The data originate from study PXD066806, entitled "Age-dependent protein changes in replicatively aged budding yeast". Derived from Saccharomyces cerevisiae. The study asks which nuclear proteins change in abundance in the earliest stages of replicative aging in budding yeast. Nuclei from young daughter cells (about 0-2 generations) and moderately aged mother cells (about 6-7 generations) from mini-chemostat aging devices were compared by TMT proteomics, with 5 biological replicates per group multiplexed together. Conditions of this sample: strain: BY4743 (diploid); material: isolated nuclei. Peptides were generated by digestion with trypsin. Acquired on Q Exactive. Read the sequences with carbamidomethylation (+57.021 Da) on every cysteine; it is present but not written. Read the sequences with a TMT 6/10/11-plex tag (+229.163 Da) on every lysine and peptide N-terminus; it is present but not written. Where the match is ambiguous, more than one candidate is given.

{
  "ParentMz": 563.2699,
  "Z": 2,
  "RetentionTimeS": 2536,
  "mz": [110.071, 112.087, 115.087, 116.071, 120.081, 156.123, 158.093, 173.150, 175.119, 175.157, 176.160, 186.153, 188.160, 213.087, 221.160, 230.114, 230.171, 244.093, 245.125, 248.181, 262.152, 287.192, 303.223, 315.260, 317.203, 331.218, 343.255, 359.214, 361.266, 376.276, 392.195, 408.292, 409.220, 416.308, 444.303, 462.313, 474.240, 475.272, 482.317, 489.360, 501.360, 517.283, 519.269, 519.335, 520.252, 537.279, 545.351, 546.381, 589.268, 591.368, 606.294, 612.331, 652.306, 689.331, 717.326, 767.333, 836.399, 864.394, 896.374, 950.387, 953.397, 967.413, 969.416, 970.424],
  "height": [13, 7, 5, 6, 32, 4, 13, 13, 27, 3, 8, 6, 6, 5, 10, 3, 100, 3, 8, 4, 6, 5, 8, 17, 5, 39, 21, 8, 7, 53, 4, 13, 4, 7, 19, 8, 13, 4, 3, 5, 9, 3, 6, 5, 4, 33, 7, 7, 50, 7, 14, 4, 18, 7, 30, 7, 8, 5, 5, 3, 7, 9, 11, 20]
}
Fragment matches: imm. R-NH3 112.09, imm. F 120.08, y1-NH3 158.09, y1 175.12, whole tag 230.17, y2-NH3 245.13, y2 262.15, a1 331.22, b1 359.21, y3-NH3 392.20, y3 409.22, b2 474.24, y4-H2O 519.27, y4-NH3 520.25, y4 537.28, b3 589.27, y5 652.31, a4 689.33, b4 717.33, y6 767.33, a5 836.40, b5 864.39
Possible peptides:
1) EDDQFSR, 99%
Formula: C44[13C]4H73N12[15N]O18
Theoretical neutral mass: 1124.5301 Da
Precursor neutral mass: 1124.525 Da